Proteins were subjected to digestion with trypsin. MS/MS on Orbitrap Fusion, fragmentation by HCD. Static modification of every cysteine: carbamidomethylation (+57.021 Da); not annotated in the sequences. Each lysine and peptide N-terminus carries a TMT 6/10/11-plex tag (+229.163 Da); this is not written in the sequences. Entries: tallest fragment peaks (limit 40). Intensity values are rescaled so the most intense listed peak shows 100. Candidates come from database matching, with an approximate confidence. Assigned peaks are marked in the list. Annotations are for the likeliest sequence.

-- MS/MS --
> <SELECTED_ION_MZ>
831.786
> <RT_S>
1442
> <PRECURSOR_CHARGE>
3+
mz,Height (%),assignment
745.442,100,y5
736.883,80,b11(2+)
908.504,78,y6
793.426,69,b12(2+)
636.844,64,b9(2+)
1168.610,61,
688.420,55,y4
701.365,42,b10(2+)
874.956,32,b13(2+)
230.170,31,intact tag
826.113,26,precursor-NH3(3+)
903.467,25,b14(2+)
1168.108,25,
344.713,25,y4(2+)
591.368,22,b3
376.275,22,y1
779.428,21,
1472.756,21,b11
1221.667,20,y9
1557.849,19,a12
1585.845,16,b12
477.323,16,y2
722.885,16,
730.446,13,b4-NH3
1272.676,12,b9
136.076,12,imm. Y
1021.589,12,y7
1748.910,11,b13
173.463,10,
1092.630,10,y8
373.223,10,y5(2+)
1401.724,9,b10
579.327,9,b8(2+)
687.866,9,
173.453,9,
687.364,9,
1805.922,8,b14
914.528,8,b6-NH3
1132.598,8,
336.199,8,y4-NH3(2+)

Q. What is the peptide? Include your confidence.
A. {"TFLRPSPEDEAIYGPNTK": "firm, 99%"}

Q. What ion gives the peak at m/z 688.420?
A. The peak at m/z 688.420 belongs to y4, i.e. the last 4 residues (PNTK), charge 1+.